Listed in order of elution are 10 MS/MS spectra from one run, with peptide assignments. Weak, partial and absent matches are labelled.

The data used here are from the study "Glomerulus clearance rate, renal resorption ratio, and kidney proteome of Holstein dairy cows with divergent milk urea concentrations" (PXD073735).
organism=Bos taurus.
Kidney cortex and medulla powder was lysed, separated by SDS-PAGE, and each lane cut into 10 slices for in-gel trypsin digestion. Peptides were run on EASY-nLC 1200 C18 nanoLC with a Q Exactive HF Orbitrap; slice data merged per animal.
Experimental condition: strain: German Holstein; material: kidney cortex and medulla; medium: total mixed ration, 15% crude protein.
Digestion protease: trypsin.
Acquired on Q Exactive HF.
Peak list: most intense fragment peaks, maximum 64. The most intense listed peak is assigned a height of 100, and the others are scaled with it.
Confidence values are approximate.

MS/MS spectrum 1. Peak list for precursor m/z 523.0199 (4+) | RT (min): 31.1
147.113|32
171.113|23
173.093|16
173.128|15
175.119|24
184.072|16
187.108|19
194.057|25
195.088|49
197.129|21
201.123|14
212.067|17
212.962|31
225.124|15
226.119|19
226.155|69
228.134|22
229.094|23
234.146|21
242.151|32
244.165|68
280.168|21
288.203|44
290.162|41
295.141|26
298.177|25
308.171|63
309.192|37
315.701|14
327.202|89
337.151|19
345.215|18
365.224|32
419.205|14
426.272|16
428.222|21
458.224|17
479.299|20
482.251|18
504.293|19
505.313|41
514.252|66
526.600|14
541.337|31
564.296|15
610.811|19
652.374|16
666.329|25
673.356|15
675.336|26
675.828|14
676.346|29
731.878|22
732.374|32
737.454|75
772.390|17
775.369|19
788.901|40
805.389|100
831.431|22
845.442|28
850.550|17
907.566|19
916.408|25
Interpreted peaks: 147.113 y1 +K, 234.146 y2 +S, 610.811 y10^2, 675.336 y11^2 +E, 731.878 y12^2 +L, 788.901 y13^2 +N, 845.442 y14^2 +L, 229.094 b2 +NN, 666.329 y11-H2O^2, 212.067 b2-NH3, 732.374 y12^2 13C
Call: NNGILNLENHHQIQQTSK selected as M+1
Match confidence: 90%

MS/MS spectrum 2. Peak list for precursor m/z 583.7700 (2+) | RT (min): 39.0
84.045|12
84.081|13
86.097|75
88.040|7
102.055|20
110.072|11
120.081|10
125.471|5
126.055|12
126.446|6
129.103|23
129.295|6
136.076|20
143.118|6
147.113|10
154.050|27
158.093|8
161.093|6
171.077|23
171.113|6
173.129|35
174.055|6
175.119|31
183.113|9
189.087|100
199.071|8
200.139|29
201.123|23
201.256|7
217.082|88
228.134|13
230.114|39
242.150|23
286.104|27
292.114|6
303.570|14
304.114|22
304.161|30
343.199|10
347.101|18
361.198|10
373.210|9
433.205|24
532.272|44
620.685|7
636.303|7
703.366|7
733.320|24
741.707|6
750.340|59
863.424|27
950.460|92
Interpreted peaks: 175.119 y1 +R, 304.161 y2 +E, 433.205 y3 +E, 532.272 y4 +V, 750.340 y5 +W(+31.99), 863.424 y6 +L, 950.460 y7 +S, 217.082 b2 +SE, 304.114 b3 +S, 158.093 y1-NH3, 733.320 y5-NH3, 199.071 b2-H2O, 286.104 b3-H2O, 189.087 a2, 173.129 int SL-CO, 183.113 int SL-H2O, 201.123 int SL, 84.045 imm(E-H2O), 86.097 imm(L/I), 102.055 imm(E)
Call: SESLW(+31.99)VEER
Match confidence: 90%

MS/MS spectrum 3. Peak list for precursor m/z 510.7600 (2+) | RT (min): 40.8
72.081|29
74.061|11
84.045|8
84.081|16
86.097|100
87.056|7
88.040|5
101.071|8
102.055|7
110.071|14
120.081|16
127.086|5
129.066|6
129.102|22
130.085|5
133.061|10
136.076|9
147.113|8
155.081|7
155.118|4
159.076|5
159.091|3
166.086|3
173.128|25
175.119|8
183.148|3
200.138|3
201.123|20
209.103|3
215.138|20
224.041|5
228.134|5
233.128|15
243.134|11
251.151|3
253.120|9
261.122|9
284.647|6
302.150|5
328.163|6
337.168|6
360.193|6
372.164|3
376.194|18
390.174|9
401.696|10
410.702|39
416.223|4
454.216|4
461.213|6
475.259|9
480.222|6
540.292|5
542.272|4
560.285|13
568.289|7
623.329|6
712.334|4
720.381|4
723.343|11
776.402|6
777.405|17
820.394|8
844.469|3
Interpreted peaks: 166.086 y1 +F, 253.120 y2 +S, 390.174 y3 +H, 461.213 y4 +A, 560.285 y5 +V, 723.343 y6 +Y, 820.394 y7 +P, 410.702 y7^2, 454.216 y8^2 +S, 201.123 b2 +IS, 372.164 y3-H2O, 542.272 y5-H2O, 401.696 y7-H2O^2, 173.128 a2, 209.103 int AH, 233.128 int PY-CO, 261.122 int PY, 360.193 int PYV, 568.289 int PYVAH, 72.081 imm(V), 86.097 imm(L/I), 110.071 imm(H), 120.081 imm(F), 136.076 imm(Y)
Call: ISPYVAHSF
Match confidence: 99%

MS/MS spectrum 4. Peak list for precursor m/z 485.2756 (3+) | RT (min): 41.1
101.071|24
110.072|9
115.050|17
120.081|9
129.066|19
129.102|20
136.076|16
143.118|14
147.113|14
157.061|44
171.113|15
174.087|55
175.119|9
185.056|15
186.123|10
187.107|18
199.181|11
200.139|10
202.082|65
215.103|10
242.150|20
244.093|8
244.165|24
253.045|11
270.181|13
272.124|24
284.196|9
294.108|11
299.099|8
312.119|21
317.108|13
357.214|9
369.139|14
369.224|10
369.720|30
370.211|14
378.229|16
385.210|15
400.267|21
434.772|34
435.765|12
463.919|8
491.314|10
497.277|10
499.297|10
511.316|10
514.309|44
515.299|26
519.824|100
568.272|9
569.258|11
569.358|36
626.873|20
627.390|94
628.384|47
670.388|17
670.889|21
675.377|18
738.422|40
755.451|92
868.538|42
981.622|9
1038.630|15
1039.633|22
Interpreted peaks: 147.113 y1 +K, 244.165 y2 +P, 400.267 y3 +R, 514.309 y4 +N, 627.390 y5 +L, 755.451 y6 +Q, 378.229 y6^2, 868.538 y7 +I, 434.772 y7^2, 981.622 y8 +L, 491.314 y8^2, 519.824 y9^2 +G, 569.358 y10^2 +V, 626.873 y11^2 +N(+0.98), 670.388 y12^2 +S, 202.082 b2 +NS, 317.108 b3 +N(+0.98), 129.102 y1-H2O, 738.422 y6-NH3, 369.720 y6-NH3^2, 511.316 y9-NH3^2, 185.056 b2-NH3, 299.099 b3-H2O, 568.272 b6-H2O, 569.258 b6-NH3, 174.087 a2, 143.118 int GL-CO, 171.113 int GL, 187.107 int N(+0.98)V-CO, 215.103 int N(+0.98)V, 242.150 int IQ, 270.181 int VGL, 272.124 int N(+0.98)VG, 284.196 int GLI, 385.210 int N(+0.98)VGL, 101.071 imm(Q), 670.889 y12^2 13C
Call: NSN(+0.98)VGLIQLNRPK
Match confidence: 99%

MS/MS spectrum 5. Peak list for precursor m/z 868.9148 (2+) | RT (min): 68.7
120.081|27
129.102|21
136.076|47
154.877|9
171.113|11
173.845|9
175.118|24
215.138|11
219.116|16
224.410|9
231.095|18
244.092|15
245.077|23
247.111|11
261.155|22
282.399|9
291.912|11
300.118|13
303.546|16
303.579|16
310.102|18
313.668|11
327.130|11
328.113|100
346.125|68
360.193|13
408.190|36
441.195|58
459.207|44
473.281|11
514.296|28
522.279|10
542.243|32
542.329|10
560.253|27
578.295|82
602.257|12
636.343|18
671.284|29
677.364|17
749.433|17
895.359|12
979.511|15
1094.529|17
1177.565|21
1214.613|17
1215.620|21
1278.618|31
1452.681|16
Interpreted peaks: 261.155 y2 +NK, 408.190 y3 +M(+15.99), 578.295 y5 +GL, 677.364 y6 +V, 1177.565 y10, 1278.618 y11 +T, 245.077 b2 +(+27.99)-SE, 346.125 b3 +T, 459.207 b4 +I, 560.253 b5 +T, 129.102 y1-H2O, 514.296 y5-CH4SO, 328.113 b3-H2O, 441.195 b4-H2O, 542.243 b5-H2O, 671.284 b6-H2O, 171.113 int GL, 215.138 int TI, 231.095 int ET
Call: (+27.99)-SETITEEELVGLM(+15.99)NK
Match confidence: 90%

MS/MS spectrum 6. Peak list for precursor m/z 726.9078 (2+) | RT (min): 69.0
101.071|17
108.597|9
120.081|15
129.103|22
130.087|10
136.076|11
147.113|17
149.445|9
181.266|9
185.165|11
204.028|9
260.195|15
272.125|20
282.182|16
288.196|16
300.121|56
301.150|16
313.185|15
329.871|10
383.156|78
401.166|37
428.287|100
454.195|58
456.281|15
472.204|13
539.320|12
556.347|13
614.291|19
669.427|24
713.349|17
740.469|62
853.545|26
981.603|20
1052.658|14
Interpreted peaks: 147.113 y1 +K, 260.195 y2 +L, 428.287 y4 +PA, 556.347 y5 +Q, 669.427 y6 +L, 740.469 y7 +A, 853.545 y8 +I, 981.603 y9 +Q, 1052.658 y10 +A, 300.121 b3 +(+27.99)-GDV, 401.166 b4 +T, 472.204 b5 +A, 713.349 b7 +QI, 129.103 y1-H2O, 130.087 y1-NH3, 539.320 y5-NH3, 383.156 b4-H2O, 454.195 b5-H2O, 272.125 a3, 282.182 int PAL, 301.150 int TAQ, 101.071 imm(Q)
Call: (+27.99)-GDVTAQIALQPALK
Match confidence: 90%

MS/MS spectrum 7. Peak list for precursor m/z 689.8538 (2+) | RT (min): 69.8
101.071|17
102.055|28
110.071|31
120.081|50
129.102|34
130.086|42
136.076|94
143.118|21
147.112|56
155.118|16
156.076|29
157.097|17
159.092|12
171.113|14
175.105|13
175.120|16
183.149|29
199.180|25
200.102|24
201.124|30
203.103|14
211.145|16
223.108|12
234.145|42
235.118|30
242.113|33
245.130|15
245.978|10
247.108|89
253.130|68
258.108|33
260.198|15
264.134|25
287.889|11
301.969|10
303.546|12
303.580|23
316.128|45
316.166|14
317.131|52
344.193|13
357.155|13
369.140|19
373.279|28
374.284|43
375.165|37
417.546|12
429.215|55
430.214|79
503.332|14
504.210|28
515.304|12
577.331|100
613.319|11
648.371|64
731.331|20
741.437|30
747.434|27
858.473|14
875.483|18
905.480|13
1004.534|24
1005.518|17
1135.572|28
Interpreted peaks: 147.112 y1 +K, 234.145 y2 +S, 577.331 y5 +PFV, 648.371 y6 +A, 747.434 y7 +V, 875.483 y8 +Q, 1004.534 y9 +E, 247.108 b2 +(+27.99)-FA, 375.165 b3 +Q, 504.210 b4 +E, 731.331 b6 +QV, 129.102 y1-H2O, 130.086 y1-NH3, 858.473 y8-NH3, 357.155 b3-H2O, 316.166 int APF, 101.071 imm(Q), 102.055 imm(E), 120.081 imm(F)
Call: (+27.99)-FAQEQVAPFVSK
Match confidence: 85%
Runners-up: something else (15%)

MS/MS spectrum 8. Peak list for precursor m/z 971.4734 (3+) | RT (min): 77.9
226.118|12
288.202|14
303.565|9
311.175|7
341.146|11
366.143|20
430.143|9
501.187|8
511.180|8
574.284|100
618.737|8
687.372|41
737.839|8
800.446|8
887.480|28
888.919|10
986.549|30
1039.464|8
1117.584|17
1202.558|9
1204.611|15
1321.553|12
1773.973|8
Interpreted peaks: 574.284 y5, 687.372 y6 +L, 800.446 y7 +I, 887.480 y8 +S, 986.549 y9 +V, 1117.584 y10 +M, 1204.611 y11 +S, 1321.553 b12, 226.118 b2-H2O, 888.919 b17-H2O^2, 341.146 int PQD
Call: DKPSGINM(+15.99)EGEFLTTASMVSILPQDSK selected as M+1
Match confidence: 85%
Runners-up: something else (15%)

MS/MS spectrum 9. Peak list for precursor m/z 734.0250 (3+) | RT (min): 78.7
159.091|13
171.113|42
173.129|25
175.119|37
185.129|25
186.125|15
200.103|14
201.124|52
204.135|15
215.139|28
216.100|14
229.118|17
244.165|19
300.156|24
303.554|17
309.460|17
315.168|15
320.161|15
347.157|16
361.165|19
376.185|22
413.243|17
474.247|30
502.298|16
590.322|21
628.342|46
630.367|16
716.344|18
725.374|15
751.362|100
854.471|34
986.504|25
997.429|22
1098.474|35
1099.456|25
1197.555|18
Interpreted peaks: 204.135 y2 +GK, 751.362 y7, 376.185 y7^2, 997.429 y9 +DM, 1098.474 y10 +T, 1197.555 y11 +V, 171.113 b2 +AV, 300.156 b3 +E, 413.243 b4 +I, 854.471 b8, 186.125 y2-H2O, 315.168 y3-H2O
Call: AVEILAQEM(+15.99)VTDMPSSFEGK selected as M+2
Match confidence: 90%

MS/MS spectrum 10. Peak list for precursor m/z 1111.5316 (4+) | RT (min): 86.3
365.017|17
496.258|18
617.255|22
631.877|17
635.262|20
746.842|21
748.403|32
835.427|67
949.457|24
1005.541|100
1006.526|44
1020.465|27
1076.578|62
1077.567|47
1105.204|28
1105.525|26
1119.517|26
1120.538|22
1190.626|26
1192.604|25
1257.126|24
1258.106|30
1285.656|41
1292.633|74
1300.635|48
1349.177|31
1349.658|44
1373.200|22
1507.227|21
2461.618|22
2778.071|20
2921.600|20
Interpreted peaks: 748.403 y7, 1005.541 y10 +GLS, 1076.578 y11 +A, 1020.465 b9
Call: YLSQEEAQAVDQELFNEYQFSVDQLM(+15.99)ELAGLSC(+71.04)ATAIAK selected as M+3
Match confidence: 55%
Runners-up: something else (45%)